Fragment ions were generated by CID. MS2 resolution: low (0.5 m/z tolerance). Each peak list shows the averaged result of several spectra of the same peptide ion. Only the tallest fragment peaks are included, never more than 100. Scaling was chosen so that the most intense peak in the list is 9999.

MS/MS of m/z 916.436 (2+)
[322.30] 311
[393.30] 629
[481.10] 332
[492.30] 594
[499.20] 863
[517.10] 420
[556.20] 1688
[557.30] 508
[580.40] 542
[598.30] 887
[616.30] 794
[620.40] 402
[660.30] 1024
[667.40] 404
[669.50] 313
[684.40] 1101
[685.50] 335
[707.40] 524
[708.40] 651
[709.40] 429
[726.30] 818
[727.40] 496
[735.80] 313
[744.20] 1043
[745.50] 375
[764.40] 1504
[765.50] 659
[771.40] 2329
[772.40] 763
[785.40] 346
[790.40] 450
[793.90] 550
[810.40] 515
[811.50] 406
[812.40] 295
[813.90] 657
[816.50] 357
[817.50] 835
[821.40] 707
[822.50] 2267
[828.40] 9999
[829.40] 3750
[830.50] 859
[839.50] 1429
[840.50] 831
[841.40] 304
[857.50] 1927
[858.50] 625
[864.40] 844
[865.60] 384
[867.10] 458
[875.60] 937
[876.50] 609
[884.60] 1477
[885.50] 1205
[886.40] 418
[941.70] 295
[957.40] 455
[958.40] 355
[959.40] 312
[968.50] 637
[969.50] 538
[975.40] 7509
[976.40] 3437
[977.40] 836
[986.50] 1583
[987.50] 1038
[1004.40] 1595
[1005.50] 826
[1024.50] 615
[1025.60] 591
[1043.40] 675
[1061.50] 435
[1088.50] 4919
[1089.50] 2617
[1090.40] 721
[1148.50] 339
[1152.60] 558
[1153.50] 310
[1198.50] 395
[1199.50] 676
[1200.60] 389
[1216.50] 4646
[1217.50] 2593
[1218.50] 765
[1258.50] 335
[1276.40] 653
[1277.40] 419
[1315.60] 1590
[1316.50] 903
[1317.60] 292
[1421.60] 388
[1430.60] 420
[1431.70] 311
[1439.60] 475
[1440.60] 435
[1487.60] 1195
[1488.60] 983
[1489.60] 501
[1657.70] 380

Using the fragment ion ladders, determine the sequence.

The precursor ion (m/z 916.436, charge 2+) has a neutral mass of 1830.857 Da.

y ions, from the C-terminus, starting at water plus a proton (19.018):
y2 322.30: +303.28 = maybe F + R, or M(+15.99) + R; order not shown
y3 393.30: +71.00 = A
y4 556.20: +162.90 = Y
y5 684.40: +128.20 = K/Q
y6 771.40: +87.00 = S
y7 828.40: +57.00 = G
y8 975.40: +147.00 = F
y9 1088.50: +113.10 = L/I
y10 1216.50: +128.00 = K/Q
y11 1315.60: +99.10 = V
y12 1430.60: +115.00 = D
y13 1487.60: +57.00 = G
Delta mass, final y ion to intact peptide (MH+): 344.26 = a gap that this step does not resolve

b series, read from the N-terminus, starting from a proton (1.007):
b(n) 517.10: +516.09 = a gap that this step does not resolve
b(n) 616.30: +99.20 = V
b(n) 744.20: +127.90 = K/Q
b(n) 857.50: +113.30 = L/I
b(n) 1004.40: +146.90 = F
b(n) 1061.50: +57.10 = G
b(n) 1148.50: +87.00 = S
b(n) 1439.60: +291.10 = maybe K/Q + Y; order not shown
b(n) 1657.70: +218.10 = maybe A + F, or A + M(+15.99), or C + D, or M + S; order not shown
Interval from the last b ion to the full peptide (MH+ less H2O): 156.15 = R

The complement of y 322.30 lies 147.13 from b 1657.70: a gap consistent with F, or M(+15.99)

Putting the steps together: {344.26}GDV(K/Q)LFGS(K/Q)YA{147.13}R. This is not a full sequence. L is written for L/I.

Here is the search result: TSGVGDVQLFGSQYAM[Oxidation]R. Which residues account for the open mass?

344.26 Da is TSGV, whose residues add up to 344.170.
147.13 Da is M[Oxidation], whose residues add up to 147.035.
Calculated mass 1830.857 Da; observed 1830.857 Da.

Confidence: firm, 99%
Assignments: 322.30 -> y2+; 393.30 -> y3+; 556.20 -> y4+; 684.40 -> y5+; 771.40 -> y6+; 828.40 -> y7+; 975.40 -> y8+; 1088.50 -> y9+; 1216.50 -> y10+; 1315.60 -> y11+; 1430.60 -> y12+; 1487.60 -> y13+; 793.90 -> y14++; 822.50 -> y15++; 517.10 -> b6+; 616.30 -> b7+; 744.20 -> b8+; 857.50 -> b9+; 1004.40 -> b10+; 1061.50 -> b11+; 1148.50 -> b12+; 1439.60 -> b14+; 1657.70 -> b16+; 810.40 -> y7-H2O+; 957.40 -> y8-H2O+; 1198.50 -> y10-H2O+; 1199.50 -> y10-NH3+; 499.20 -> b6-H2O+; 598.30 -> b7-H2O+; 726.30 -> b8-H2O+; 839.50 -> b9-H2O+; 986.50 -> b10-H2O+; 1043.40 -> b11-H2O+; 1258.50 -> b13-H2O+; 1421.60 -> b14-H2O+; 557.30 -> y4+ 13C; 685.50 -> y5+ 13C; 772.40 -> y6+ 13C; 829.40 -> y7+ 13C; 840.50 -> b9-H2O+ 13C; 858.50 -> b9+ 13C; 976.40 -> y8+ 13C; 1005.50 -> b10+ 13C; 1089.50 -> y9+ 13C; 1200.60 -> y10-NH3+ 13C; 1217.50 -> y10+ 13C; 1316.50 -> y11+ 13C; 1431.70 -> y12+ 13C; 1440.60 -> b14+ 13C; 1488.60 -> y13+ 13C